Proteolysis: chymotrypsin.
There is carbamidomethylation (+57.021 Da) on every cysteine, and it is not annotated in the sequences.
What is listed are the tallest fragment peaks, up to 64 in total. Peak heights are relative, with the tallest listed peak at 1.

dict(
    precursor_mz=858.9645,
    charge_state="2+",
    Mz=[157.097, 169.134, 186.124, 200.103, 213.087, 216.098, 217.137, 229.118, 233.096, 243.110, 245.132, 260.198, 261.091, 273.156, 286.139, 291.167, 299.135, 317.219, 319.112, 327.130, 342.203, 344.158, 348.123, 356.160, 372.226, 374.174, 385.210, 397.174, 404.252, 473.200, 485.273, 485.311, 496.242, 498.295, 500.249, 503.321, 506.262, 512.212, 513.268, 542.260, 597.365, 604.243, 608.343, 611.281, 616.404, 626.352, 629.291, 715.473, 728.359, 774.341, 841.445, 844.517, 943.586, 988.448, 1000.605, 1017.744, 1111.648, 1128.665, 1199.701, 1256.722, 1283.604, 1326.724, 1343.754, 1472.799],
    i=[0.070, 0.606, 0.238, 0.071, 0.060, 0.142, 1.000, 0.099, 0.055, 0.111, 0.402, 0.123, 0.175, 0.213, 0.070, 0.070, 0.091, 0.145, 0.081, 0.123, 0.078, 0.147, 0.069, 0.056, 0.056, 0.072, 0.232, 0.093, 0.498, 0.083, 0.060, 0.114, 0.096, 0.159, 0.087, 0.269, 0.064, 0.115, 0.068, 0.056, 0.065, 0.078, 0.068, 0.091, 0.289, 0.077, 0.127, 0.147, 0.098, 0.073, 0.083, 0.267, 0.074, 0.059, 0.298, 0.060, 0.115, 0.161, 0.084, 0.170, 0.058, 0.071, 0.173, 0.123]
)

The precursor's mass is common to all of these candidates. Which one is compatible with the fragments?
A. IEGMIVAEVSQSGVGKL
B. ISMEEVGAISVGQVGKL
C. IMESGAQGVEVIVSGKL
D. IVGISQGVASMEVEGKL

C, i.e. IMESGAQGVEVIVSGKL.

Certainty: 99%
Fragment ions:
y2: 260.198
y3: 317.219
y4: 404.252
y5: 503.321
y6: 616.404
y7: 715.473
y8: 844.517
y9: 943.586
y10: 1000.605
y11: 1128.665
y12: 1199.701
y13: 1256.722
y14: 1343.754
y15: 1472.799
b2: 245.132
b3: 374.174
b8: 774.341
y5-18: 485.311
y11-17: 1111.648
y14-17: 1326.724
a2: 217.137
int(GV): 157.097
int(GK): 186.124
int(AQ): 200.103
int(SGA): 216.098
int(VE): 229.118
int(ME-28): 233.096
int(ME): 261.091
int(SGK): 273.156
int(GVE): 286.139
int(EVI): 342.203
int(SGAQ): 344.158
int(MES): 348.123
int(VSGK): 372.226
int(GVEV): 385.210